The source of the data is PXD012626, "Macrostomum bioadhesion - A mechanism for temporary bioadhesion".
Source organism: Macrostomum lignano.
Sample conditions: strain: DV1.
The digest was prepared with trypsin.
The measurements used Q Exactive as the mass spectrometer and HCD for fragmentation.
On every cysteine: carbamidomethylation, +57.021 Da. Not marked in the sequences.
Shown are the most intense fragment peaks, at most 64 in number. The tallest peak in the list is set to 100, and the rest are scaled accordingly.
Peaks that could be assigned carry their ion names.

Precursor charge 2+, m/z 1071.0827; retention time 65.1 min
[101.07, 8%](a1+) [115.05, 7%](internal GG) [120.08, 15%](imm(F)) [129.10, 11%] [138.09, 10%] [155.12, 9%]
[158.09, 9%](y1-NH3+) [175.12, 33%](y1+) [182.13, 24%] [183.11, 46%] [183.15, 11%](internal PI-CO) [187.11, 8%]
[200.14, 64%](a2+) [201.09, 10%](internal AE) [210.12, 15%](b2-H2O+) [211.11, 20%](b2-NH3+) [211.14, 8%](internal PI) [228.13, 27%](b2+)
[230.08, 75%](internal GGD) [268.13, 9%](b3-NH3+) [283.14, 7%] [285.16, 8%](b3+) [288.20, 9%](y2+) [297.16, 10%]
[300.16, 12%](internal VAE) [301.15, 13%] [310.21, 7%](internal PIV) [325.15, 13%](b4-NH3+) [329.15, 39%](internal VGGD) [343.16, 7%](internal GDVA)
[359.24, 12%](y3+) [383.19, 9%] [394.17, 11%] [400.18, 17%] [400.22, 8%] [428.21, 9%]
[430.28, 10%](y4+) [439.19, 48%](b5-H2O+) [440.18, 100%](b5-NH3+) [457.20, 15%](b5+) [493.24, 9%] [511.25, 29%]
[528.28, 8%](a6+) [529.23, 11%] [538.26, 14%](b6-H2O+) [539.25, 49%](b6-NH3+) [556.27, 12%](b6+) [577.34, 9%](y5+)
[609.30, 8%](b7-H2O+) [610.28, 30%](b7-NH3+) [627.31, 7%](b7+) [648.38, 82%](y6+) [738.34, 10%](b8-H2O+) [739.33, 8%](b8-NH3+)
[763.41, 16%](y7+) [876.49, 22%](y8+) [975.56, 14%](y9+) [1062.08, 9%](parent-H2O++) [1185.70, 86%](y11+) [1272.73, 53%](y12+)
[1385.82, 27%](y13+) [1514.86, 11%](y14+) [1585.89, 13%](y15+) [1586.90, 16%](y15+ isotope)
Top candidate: QVGGDVAELSPIVLDAFAALR
Reliability: secure
Lower-ranked matches: none in contention
Elemental formula: C96H157N25O30; Monoisotopic mass: 2140.1528 Da; Bonds covered: 17 of 20; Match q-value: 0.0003; Order taken from the database: Q1-V2, G4-D5, P11-I12